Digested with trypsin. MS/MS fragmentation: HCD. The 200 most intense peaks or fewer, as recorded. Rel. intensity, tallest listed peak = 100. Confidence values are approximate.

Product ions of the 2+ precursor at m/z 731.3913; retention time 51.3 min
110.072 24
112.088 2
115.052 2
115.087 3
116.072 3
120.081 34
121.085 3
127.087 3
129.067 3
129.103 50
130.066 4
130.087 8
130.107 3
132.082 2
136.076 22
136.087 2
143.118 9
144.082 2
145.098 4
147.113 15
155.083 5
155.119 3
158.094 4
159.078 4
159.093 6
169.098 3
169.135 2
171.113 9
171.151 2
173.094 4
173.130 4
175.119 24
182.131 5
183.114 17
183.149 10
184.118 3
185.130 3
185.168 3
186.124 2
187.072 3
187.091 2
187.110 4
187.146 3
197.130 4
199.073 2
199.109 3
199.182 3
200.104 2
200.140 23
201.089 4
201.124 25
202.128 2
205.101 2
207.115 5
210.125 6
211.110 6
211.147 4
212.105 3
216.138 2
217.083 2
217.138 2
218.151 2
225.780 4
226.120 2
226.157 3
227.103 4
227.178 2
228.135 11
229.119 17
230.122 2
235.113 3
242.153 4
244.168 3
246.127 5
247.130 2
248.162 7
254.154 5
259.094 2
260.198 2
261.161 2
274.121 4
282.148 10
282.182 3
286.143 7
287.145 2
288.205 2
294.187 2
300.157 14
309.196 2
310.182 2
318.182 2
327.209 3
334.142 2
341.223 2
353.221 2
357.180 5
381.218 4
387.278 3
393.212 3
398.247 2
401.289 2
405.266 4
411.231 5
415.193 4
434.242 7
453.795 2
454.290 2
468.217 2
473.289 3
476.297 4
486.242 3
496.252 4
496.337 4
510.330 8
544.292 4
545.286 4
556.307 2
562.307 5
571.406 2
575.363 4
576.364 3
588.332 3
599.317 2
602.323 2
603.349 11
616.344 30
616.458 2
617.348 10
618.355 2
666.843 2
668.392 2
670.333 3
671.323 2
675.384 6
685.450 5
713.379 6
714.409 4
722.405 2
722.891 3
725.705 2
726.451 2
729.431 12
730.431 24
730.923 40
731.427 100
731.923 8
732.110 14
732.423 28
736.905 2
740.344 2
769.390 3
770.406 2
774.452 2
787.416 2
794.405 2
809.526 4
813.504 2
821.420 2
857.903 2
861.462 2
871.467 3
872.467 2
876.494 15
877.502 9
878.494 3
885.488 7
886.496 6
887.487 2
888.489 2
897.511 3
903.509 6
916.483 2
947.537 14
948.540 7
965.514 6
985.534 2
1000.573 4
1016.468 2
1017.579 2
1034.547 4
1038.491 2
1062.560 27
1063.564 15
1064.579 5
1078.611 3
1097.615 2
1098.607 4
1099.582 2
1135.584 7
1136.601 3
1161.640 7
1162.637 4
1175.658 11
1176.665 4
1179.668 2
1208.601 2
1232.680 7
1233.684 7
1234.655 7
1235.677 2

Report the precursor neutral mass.
1460.768 Da, i.e. (m/z − 1.00728) × 2.

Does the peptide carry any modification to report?
No modifications to list.

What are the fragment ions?
129.103 y1-H2O | 200.140 a2 | 147.113 y1 | 228.135 b2 | 130.087 y1-NH3 | 885.488 y7-H2O | 434.242 y3 | 1135.584 y9 | 1234.655 y10 | 248.162 y2 | 159.093 immonium W | 210.125 b2-H2O | 675.384 y5 | 211.110 b2-NH3 | 886.496 y7-H2O isotope | 903.509 y7 | 411.231 b4-NH3 | 562.307 y4 | 1034.547 y8 | 544.292 y4-H2O | 722.891 precursor-NH3++ | 130.107 y1-H2O isotope | 670.333 b6-H2O | 327.209 b3 | 769.390 b7-H2O | 309.196 b3-H2O | 774.452 y6 | 787.416 b7 | 310.182 b3-NH3

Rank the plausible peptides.
QVVTMEVIQWTK
Confidence: 0.99

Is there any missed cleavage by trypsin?
None.